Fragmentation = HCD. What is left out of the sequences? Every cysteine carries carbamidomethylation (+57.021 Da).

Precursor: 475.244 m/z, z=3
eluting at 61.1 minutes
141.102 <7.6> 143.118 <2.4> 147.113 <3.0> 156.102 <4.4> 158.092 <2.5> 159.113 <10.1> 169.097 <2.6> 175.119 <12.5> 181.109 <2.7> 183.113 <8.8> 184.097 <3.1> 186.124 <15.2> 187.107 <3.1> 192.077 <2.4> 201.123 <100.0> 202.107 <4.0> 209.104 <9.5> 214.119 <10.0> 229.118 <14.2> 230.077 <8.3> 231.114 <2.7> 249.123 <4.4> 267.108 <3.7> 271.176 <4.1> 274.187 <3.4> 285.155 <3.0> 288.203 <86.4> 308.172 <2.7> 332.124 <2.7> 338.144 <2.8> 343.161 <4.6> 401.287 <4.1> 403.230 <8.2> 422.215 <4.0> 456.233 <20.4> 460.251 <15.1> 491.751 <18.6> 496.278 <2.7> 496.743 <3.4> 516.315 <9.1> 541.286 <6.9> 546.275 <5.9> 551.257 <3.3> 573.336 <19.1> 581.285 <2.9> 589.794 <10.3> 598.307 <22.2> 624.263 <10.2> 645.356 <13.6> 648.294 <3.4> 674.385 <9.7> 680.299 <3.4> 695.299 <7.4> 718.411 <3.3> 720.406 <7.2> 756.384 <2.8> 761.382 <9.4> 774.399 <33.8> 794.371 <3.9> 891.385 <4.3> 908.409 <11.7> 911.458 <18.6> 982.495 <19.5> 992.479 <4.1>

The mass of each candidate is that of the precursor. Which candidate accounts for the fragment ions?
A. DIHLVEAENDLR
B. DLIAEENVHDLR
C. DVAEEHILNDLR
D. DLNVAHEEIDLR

D fits best.

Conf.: 99%
Peak annotations: 175.119 [y1] | 288.203 [y2] | 403.230 [y3] | 516.315 [y4] | 645.356 [y5] | 774.399 [y6] | 911.458 [y7] | 456.233 [y7^2+] | 982.495 [y8] | 491.751 [y8^2+] | 541.286 [y9^2+] | 598.307 [y10^2+] | 229.118 [b2] | 343.161 [b3] | 908.409 [b8] | 158.092 [y1-17] | 271.176 [y2-17] | 756.384 [y6-18] | 589.794 [y10-17^2+] | 891.385 [b8-17] | 201.123 [a2] | 181.109 [internal AH-28] | 186.124 [internal NV-28] | 209.104 [internal AH] | 214.119 [internal NV] | 267.108 [internal HE] | 285.155 [internal NVA] | 308.172 [internal VAH] | 338.144 [internal AHE] | 422.215 [internal NVAH]